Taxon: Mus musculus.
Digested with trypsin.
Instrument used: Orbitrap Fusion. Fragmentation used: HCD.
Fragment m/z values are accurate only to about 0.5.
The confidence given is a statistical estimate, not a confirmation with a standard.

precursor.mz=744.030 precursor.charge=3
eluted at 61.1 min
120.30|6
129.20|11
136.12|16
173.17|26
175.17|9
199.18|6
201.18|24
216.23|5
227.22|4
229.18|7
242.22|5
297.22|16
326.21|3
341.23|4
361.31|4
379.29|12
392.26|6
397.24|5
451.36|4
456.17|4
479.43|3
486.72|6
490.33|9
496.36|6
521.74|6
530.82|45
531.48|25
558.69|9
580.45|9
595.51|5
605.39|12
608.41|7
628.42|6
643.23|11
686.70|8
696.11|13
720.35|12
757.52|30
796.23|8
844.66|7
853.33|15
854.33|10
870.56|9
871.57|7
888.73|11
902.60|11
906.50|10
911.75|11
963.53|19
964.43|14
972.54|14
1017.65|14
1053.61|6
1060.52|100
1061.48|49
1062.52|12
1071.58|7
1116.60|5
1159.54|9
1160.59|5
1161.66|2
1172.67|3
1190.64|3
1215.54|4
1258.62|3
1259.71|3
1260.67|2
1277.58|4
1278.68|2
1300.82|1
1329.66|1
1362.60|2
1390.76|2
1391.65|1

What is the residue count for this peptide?
Length: 22 residues.

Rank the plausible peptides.
SISSSNPDLAVVPGSVDDEVSR
Probability correct: 0.99

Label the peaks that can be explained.
173.17 [a2] | 175.17 [y1] | 201.18 [b2] | 361.31 [y3] | 490.33 [y4] | 530.82 [y10++] | 580.45 [y11++] | 605.39 [y5] | 720.35 [y6] | 906.50 [y8] | 963.53 [y9] | 964.43 [y9 iso1] | 972.54 [b10] | 1053.61 [b11-H2O] | 1060.52 [y10] | 1061.48 [y10 iso1] | 1071.58 [b11] | 1159.54 [y11] | 1160.59 [y11 iso1] | 1258.62 [y12] | 1329.66 [y13]

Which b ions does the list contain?
b2, b10 and b11.

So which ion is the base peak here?
The ion y10 gives the peak at m/z 1060.52; it corresponds to the last 10 residues (PGSVDDEVSR), charge 1+.

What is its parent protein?
Dedicator of cytokinesis protein 6 (Dock6, Q8VDR9), residues 878 to 899 (other genes whose proteins hold it: 1).

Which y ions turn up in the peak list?
y1, y3, y4, y5, y6, y8, y9, y10, y11, y12 and y13.